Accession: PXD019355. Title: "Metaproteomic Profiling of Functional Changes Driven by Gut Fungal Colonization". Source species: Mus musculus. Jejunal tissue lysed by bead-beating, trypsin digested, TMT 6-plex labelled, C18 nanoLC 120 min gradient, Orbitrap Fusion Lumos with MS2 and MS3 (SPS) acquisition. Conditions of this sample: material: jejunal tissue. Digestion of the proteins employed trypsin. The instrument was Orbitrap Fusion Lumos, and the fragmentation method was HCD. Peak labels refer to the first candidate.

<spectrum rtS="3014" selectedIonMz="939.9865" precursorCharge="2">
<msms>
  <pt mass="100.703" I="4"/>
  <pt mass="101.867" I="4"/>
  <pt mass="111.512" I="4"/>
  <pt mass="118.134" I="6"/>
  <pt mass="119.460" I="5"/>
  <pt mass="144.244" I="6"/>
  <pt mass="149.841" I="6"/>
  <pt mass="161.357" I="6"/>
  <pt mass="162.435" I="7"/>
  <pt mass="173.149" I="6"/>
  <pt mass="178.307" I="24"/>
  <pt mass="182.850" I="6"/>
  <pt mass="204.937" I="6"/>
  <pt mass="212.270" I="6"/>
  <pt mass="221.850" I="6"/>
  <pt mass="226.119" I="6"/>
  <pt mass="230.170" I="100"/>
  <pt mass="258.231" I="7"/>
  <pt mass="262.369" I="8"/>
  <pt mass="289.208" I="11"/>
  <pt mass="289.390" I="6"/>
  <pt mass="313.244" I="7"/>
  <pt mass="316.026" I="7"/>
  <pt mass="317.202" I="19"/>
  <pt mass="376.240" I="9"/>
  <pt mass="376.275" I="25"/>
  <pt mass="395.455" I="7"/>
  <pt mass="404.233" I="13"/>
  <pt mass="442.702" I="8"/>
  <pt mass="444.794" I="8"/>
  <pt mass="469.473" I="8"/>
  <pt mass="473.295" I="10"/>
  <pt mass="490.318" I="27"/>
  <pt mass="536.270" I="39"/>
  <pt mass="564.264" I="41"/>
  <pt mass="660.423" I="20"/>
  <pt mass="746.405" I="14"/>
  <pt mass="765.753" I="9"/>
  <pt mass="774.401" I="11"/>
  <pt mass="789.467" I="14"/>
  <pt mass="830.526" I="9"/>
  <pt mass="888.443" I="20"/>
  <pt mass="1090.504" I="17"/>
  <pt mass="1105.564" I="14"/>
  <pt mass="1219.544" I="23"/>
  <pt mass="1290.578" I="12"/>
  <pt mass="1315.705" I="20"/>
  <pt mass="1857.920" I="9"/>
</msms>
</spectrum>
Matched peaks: y1 +K(+229.16) = 376.275, y2 +N = 490.318, y4 +AV = 660.423, y5 +E = 789.467, y8 +NSD = 1105.564, y10 +PL = 1315.705, b1 +(+229.16)-S = 317.202, b2 +S = 404.233, b3 +C(+57.02) = 564.264, b5 +PL = 774.401, b6 +N = 888.443, b8 +SD = 1090.504, b9 +E = 1219.544, b10 +A = 1290.578, y2-NH3 = 473.295, a1 = 289.208, a2 = 376.240, a3 = 536.270, a5 = 746.405, intact tag = 230.170
First choice: (+229.16)-SSC(+57.02)PLNSDEAVNK(+229.16)
Reliability: high
Other candidates: none close
Mods: a TMT 6/10/11-plex tag on the N-terminus, carbamidomethylation on C3 and a TMT 6/10/11-plex tag on K13
Formula: C72[13C]8H133N19[15N]2O28S
Calculated monoisotopic mass: 1877.9559 Da
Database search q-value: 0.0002
Observed mass: 1877.958 Da
Termini: one end was not made by the enzyme
Order not fixed by the main ion series: P4-L5, S7-D8